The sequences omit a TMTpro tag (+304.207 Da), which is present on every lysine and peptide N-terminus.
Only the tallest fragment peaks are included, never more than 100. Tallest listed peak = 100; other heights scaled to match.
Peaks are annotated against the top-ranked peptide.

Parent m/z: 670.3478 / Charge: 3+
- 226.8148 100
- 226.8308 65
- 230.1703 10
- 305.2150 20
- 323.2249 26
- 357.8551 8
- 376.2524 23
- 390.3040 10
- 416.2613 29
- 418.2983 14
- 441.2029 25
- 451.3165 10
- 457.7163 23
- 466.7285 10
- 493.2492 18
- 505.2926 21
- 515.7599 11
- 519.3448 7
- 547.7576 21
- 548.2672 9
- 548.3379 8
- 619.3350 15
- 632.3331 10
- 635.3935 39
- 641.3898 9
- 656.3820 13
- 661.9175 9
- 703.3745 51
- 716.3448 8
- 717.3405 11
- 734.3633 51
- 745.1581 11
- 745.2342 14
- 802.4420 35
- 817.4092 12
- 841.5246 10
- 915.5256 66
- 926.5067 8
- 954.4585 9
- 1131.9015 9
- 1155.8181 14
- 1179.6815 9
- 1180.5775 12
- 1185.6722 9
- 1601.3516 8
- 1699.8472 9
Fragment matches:
416.26 → y4
632.33 → y6 +TD
703.37 → y7 +A
802.44 → y8 +V
915.53 → y9 +L
376.25 → b1 +A
505.29 → b2 +E
619.34 → b3 +N
734.36 → b4 +D
716.34 → b4-H2O
717.34 → b4-NH3
305.22 → whole tag
Potential peptides:
* AENDM[Oxidation]NVLVATDVAAR (confident)
Chemical formula: C77[13C]7H142N22[15N]2O30S
Theoretical neutral mass: 2008.0220 Da
Precursor mass error: -0.2 ppm
Intensity explained: 37%
Bond coverage: 9 of 15
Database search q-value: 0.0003
Protein: ATP-dependent RNA helicase (rhlB, Q6MHS8)
Species: Bdellovibrio bacteriovorus

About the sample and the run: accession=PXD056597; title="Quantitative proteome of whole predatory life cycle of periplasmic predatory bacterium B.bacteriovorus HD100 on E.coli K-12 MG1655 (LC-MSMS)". The biological source of the sample is Bdellovibrio bacteriovorus HD100. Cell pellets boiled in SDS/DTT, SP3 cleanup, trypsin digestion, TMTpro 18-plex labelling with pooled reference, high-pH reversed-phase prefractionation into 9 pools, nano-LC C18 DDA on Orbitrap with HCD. Recorded for this sample: strain: HD100 and K-12 MG1655; material: cell pellet; genotype: wild type; medium: Ca/HEPES buffer. The peptides result from digestion with trypsin. The mass spectrometer used for acquisition was Orbitrap Fusion Lumos.